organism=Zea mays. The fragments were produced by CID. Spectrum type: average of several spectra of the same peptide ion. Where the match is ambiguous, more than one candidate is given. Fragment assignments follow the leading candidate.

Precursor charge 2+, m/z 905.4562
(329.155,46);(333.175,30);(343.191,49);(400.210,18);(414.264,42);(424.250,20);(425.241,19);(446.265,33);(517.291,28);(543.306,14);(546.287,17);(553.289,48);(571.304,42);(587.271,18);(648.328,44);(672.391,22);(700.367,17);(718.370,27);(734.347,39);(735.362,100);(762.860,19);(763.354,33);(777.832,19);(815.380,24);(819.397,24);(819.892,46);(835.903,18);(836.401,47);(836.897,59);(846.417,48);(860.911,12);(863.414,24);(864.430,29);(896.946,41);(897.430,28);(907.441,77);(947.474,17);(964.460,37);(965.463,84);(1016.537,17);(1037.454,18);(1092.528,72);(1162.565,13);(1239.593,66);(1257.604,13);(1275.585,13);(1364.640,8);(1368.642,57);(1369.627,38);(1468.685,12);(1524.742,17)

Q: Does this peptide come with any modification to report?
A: No reportable modification.

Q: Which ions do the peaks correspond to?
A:
| m/z | ion |
|---|---|
| 333.175 | y3 |
| 446.265 | y4 |
| 517.291 | y5 |
| 648.328 | y6 |
| 735.362 | y7 |
| 863.414 | y8 |
| 964.460 | y9 |
| 1092.528 | y10 |
| 1239.593 | y11 |
| 1368.642 | y12 |
| 734.347 | y13^2 |
| 1524.742 | y14 |
| 762.860 | y14^2 |
| 819.397 | y15^2 |
| 343.191 | b4 |
| 571.304 | b6 |
| 718.370 | b7 |
| 846.417 | b8 |
| 947.474 | b9 |
| 1162.565 | b11 |
| 1364.640 | b13 |
| 860.911 | y16-H2O^2 |
| 424.250 | b5-H2O |
| 553.289 | b6-H2O |
| 700.367 | b7-H2O |
| 1275.585 | b12-H2O |
| 543.306 | a6 |
| 896.946 | prec-NH3^2 |
| 763.354 | y14^2 isotope |
| 819.892 | y15^2 isotope |
| 1369.627 | y12 isotope |

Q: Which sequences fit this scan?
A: ATIGVEFQTQSMAIEGK
Certainty: firm

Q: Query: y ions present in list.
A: y3, y4, y5, y6, y7, y8, y9, y10, y11, y12, y13, y14 and y15.